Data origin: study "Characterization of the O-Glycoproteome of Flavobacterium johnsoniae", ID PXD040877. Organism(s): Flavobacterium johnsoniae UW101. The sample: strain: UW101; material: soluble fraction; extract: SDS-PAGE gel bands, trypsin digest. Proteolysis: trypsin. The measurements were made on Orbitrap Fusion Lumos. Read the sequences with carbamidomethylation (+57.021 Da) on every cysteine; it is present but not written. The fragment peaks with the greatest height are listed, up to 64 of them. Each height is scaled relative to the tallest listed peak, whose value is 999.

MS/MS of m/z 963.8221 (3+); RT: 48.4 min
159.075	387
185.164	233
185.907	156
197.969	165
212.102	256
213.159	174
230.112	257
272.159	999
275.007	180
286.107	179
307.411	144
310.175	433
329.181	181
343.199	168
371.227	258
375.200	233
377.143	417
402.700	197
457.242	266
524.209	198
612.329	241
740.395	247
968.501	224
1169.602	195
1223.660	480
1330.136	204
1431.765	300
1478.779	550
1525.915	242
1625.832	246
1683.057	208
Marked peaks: 159.08 = b2, 185.16 = internal LV-28, 213.16 = internal LV, 272.16 = b3, 310.18 = y2, 371.23 = b4, 375.20 = internal NFI, 377.14 = internal FDN, 457.24 = y3, 524.21 = internal FDNF, 612.33 = y10(2+), 1223.66 = y10, 1478.78 = y13
Sequence: SALVAFDNFIADFPGTPLKEDALFYK
Match confidence: strong
Lower-ranked matches: n/a
Modified residues: none
Calculated mass: 2888.4636 Da
Precursor error: -6.6 ppm
Bonds covered: 7 of 25
Protein match: DNA uptake lipoprotein-like protein (Fjoh_3469, A5FE81)
Protein positions: 180-205
Precursor neutral mass: 2888.444 Da
Residues the ladder does not order: S1-A2, A5-F13, P14-T16, P17-L23, Y25-K26